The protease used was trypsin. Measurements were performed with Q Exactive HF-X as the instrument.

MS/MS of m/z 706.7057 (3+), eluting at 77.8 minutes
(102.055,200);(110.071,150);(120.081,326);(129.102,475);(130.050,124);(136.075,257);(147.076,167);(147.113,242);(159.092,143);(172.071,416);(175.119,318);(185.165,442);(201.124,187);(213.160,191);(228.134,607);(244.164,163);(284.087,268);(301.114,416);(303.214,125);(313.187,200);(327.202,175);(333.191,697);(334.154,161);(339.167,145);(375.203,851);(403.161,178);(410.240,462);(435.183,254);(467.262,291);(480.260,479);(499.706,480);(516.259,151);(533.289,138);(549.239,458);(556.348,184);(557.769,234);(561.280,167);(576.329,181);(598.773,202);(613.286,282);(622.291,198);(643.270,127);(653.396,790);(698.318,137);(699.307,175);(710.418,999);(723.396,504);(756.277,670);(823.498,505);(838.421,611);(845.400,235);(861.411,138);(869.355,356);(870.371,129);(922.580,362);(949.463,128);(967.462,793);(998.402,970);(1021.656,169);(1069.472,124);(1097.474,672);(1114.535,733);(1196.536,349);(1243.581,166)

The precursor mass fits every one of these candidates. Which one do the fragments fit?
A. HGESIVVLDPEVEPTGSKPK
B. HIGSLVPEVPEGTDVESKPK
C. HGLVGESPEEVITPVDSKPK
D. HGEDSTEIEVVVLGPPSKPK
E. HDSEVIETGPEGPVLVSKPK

Answer: D, HGEDSTEIEVVVLGPPSKPK.

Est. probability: 99%
Explained peaks:
m/z 710.418: y7
m/z 998.402: b9
m/z 653.396: y6
m/z 1097.474: b10
m/z 756.277: b7
m/z 823.498: y8
m/z 499.706: b9^2
m/z 129.102: y1-H2O
m/z 410.240: PPSK internal
m/z 549.239: b10^2
m/z 922.580: y9
m/z 869.355: b8
m/z 1196.536: b11
m/z 435.183: b8^2
m/z 147.113: y1
m/z 598.773: b11^2
m/z 102.055: immonium E
m/z 313.187: PSK internal
m/z 556.348: y5
m/z 327.202: y6^2
m/z 244.164: y2
m/z 110.071: immonium H
m/z 339.167: GPPS internal
m/z 1069.472: a10